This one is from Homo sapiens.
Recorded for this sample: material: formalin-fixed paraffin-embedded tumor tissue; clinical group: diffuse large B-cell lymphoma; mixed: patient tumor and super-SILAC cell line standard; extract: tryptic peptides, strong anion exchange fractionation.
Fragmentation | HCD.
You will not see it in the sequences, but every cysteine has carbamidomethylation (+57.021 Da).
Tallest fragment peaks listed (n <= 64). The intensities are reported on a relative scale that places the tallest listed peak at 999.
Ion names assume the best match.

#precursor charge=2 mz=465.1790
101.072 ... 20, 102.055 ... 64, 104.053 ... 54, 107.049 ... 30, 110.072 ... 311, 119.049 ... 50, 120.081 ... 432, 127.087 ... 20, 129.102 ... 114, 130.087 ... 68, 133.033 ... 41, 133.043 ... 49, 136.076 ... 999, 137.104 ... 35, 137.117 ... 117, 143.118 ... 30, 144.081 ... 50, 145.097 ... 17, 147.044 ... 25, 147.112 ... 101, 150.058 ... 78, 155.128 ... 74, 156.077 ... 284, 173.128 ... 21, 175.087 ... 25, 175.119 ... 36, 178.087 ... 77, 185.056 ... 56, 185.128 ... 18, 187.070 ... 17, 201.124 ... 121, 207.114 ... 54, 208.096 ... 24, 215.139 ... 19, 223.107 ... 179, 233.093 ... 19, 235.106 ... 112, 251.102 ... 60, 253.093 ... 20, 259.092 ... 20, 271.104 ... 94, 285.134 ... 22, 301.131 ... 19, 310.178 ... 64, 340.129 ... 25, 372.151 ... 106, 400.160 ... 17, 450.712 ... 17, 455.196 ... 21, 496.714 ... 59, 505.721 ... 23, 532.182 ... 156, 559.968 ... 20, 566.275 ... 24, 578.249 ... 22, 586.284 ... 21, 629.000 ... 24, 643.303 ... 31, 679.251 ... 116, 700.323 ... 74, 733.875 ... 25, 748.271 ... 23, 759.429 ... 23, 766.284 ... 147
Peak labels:
- y1 +H, 156.08
- y2 +D, 271.10
- y3 +T, 372.15
- y4 +C, 532.18
- y5 +F, 679.25
- y5^2+, 340.13
- y6 +S, 766.28
- b2 +YS, 251.10
- y2-18, 253.09
- y6-18, 748.27
- b2-18, 233.09
- a2, 223.11
- SF-28 internal, 207.11
- SF internal, 235.11
- H immonium, 110.07
- F immonium, 120.08
- C(cam) immonium, 133.04
- Y immonium, 136.08
ID: YSFCTDH
How sure: 0.99
Elemental formula: C40H52N10O14S | Calculated mass: 928.3385 Da | Mass error: +5.3 ppm | Share of listed intensity explained: 62% | Bonds covered: 6 of 6 | Protein match: Fibronectin (FN1, P02751) | Order taken from the database: none